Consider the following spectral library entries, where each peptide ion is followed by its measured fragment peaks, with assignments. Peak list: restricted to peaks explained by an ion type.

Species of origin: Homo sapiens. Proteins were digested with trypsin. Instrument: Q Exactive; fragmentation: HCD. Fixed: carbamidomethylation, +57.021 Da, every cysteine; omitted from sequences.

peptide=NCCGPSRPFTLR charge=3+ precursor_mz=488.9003
• 112.087:75 = imm(R-NH3)
• 120.081:1000 = imm(F)
• 133.043:97 = imm(C(cam))
• 158.092:125 = y1-NH3
• 175.119:533 = y1
• 487.283:166 = y8++
• 515.793:313 = y9++
• 595.807:168 = y10++
• 633.374:143 = y5
• 675.820:67 = y11++
Reliability: 0.99

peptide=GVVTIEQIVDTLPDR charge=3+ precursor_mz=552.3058
• 129.102:1000 = a2
• 157.097:317 = b2
• 173.129:169 = internal VT-CO
• 175.119:767 = y1
• 183.112:226 = internal VT-H2O
• 183.148:76 = internal LP-CO
• 187.145:343 = internal TI-CO
• 197.129:197 = internal TI-H2O
• 201.123:285 = internal VT
• 211.144:85 = internal LP
• 215.140:117 = internal TI
• 326.170:88 = internal LPD
• 339.204:83 = b4-H2O
• 357.214:86 = b4
• 370.170:175 = y3-NH3
• 387.199:491 = y3
• 500.284:74 = y4
• 601.330:310 = y5
• 716.364:359 = y6
• 815.428:205 = y7
Reliability: 0.99